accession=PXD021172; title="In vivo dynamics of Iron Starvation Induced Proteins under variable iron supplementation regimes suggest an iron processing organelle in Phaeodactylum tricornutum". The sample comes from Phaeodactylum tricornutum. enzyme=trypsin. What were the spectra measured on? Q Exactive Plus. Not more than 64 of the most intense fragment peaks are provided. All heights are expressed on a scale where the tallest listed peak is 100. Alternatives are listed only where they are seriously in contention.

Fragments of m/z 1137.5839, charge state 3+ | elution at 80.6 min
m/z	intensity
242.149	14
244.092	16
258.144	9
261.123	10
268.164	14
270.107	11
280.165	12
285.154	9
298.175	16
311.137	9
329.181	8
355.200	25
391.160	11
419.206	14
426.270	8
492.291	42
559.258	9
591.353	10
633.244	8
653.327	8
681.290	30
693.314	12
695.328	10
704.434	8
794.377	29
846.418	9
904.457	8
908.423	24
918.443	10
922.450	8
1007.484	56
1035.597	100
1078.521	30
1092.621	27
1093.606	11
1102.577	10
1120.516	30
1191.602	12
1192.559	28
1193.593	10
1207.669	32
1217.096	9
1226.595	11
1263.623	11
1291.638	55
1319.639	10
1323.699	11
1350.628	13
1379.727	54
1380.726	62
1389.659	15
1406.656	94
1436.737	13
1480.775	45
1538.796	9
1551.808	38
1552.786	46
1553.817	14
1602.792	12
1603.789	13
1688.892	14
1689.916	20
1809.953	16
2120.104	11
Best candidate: DH[+57.0215]GSVQINVANVDPVTGVATGDATPYALVGFLR 0.45; alternatively D[+57.0215]HGSVQINVANVDPVTGVATGDATPYALVGFLR 0.20; alternatively anything else 0.35
Annotated peaks (top candidate): 242.15 (internal QI); 244.09 (internal GDA); 258.14 (internal VTG); 261.12 (internal PY); 280.17 (internal PVT-H2O); 285.15 (internal NVA); 298.18 (internal PVT); 329.18 (internal TGVA); 492.29 (y4); 591.35 (y5); 681.29 (b6); 695.33 (b13-NH3(2+)); 704.43 (y6); 794.38 (b7); 908.42 (b8); 1007.48 (b9); 1035.60 (y9); 1078.52 (b10); 1192.56 (b11); 1207.67 (y11); 1291.64 (b12); 1379.73 (y13); 1380.73 (y13 13C); 1389.66 (b13-NH3); 1406.66 (b13); 1480.78 (y14); 1551.81 (y15); 1602.79 (b15); 1603.79 (b15 13C); 1689.92 (y17-H2O); 2120.10 (y21)